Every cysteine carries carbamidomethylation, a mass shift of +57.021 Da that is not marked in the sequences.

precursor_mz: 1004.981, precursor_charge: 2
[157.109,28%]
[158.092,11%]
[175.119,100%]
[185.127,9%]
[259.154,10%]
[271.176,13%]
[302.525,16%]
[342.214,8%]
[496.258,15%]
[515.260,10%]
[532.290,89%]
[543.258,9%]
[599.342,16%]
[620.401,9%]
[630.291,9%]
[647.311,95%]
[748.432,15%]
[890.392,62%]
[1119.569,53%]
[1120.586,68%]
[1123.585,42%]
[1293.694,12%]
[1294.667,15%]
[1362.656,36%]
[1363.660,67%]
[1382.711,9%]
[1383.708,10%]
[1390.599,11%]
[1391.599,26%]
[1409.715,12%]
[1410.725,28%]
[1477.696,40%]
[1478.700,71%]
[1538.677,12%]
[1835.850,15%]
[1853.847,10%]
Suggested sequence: RFIDDQDNGAEEFLALR
Match confidence: 90%
Elemental formula: C87H133N25O30 | Matched intensity: 57% | Backbone bonds with an ion: 6 of 16 | From protein: Ketol-acid reductoisomerase (ilvC, A0ACD4B1R5) | Residues whose order the peaks leave open: R1-D4, Q6-D7, N8-E11, F13-L16
Ion assignments: 175.119 (y1); 748.432 (y6); 1119.569 (y10); 1362.656 (y12); 1477.696 (y13); 532.290 (b4); 647.311 (b5); 890.392 (b7); 1390.599 (b12); 157.109 (y1-18); 158.092 (y1-17); 271.176 (y2-17); 342.214 (y3-17); 1835.850 (y16-17); 515.260 (b4-17); 630.291 (b5-17); 185.127 (int(LA))

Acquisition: This one is from Microbacterium sp. Sample details: strain: HG3. Protein digestion was performed with trypsin. Instrument used: Q Exactive HF.